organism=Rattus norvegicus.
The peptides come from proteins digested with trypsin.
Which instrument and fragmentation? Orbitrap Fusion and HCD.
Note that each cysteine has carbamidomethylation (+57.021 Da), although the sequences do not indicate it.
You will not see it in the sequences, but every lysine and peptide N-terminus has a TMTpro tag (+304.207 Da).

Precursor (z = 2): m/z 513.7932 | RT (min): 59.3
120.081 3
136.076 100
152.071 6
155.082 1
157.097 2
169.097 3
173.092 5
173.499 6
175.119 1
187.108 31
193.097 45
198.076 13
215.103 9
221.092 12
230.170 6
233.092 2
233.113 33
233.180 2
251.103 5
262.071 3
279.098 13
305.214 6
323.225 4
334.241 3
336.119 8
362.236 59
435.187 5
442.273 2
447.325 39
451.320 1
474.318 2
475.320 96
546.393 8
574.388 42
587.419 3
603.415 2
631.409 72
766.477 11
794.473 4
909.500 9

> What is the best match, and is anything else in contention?
GIVGYDV
Match probability: 99%

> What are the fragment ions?
| m/z | ion |
|---|---|
| 233.11 | y2+ |
| 362.24 | b1+ |
| 475.32 | b2+ |
| 574.39 | b3+ |
| 631.41 | b4+ |
| 794.47 | b5+ |
| 909.50 | b6+ |
| 215.10 | y2-H2O+ |
| 435.19 | y4-H2O+ |
| 334.24 | a1+ |
| 447.33 | a2+ |
| 546.39 | a3+ |
| 603.42 | a4+ |
| 766.48 | a5+ |
| 157.10 | int VG |
| 193.10 | int GY-CO |
| 221.09 | int GY |
| 251.10 | int YD-CO |
| 279.10 | int YD |
| 336.12 | int GYD |
| 136.08 | imm(Y) |
| 305.21 | intact tag |